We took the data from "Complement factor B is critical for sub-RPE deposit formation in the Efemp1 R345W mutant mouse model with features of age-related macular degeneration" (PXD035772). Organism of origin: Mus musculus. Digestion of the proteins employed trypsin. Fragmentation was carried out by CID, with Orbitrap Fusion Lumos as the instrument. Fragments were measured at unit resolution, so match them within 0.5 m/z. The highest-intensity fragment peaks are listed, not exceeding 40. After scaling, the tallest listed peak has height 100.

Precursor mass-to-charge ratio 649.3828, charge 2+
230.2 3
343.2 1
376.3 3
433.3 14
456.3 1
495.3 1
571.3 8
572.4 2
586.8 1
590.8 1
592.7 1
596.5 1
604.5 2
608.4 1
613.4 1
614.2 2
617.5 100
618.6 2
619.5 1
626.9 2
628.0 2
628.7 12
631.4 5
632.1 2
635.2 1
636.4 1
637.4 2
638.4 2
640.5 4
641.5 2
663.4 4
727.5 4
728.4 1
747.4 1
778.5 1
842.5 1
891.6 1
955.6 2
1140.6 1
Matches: {"(tmt)-ILDM(ox)FGK(tmt)": "50%", "(tmt)-LLDM(ox)FGK(tmt)": "50%"}
I/L variants: identical fragment masses.
Measured neutral mass: 1296.751 Da
Annotated peaks (top candidate): 376.3: y1, 433.3: y2, 571.3: b3, 572.4: b3+i, 640.5: precursor-H2O²⁺, 727.5: y4, 728.4: y4+i